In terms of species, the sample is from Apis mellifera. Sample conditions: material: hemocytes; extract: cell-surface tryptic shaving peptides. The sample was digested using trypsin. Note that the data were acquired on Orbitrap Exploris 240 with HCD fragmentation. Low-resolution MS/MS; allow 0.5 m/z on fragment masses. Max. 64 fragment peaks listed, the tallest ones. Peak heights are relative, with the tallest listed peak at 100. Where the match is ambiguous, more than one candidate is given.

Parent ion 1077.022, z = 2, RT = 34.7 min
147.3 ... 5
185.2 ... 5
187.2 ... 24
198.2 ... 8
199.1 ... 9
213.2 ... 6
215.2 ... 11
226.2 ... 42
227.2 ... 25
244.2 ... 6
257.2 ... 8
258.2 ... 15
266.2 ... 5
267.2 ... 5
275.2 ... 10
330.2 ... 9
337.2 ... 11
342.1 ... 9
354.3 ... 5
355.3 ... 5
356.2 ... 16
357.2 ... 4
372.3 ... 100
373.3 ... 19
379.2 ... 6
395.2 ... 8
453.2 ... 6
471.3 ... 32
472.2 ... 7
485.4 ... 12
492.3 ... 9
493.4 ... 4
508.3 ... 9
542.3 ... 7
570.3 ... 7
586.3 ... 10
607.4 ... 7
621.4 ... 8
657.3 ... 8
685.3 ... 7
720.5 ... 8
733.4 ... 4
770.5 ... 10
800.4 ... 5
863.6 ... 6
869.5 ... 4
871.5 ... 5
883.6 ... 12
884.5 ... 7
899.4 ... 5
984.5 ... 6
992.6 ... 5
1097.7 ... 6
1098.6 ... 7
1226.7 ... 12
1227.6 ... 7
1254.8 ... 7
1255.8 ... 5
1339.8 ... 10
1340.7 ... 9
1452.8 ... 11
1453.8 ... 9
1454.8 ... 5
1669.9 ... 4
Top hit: DVDPEEDVYVEHQLIPQK, probability 99%
PTMs: none; Calculated monoisotopic mass: 2152.0324 Da; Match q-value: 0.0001; Source protein: protein-glutamine gamma-glutamyltransferase (LOC409425, A0A7M7L9D1); Protein positions: 665-682; Measured neutral mass: 2152.029 Da
Peak annotations: y1 (147.3) | a2 (187.2) | b2-NH3 (198.2) | b2 (215.2) | y2-H2O (257.2) | y2-NH3 (258.2) | y2 (275.2) | b3 (330.2) | y3-H2O (354.3) | y3-NH3 (355.3) | y3 (372.3) | y3 isotope (373.3) | y4 (485.4) | a6 (657.3) | b6 (685.3) | b7 (800.4) | y7 (863.6) | a8 (871.5) | b8 (899.4) | y8 (992.6) | y10 (1254.8) | y10 isotope (1255.8)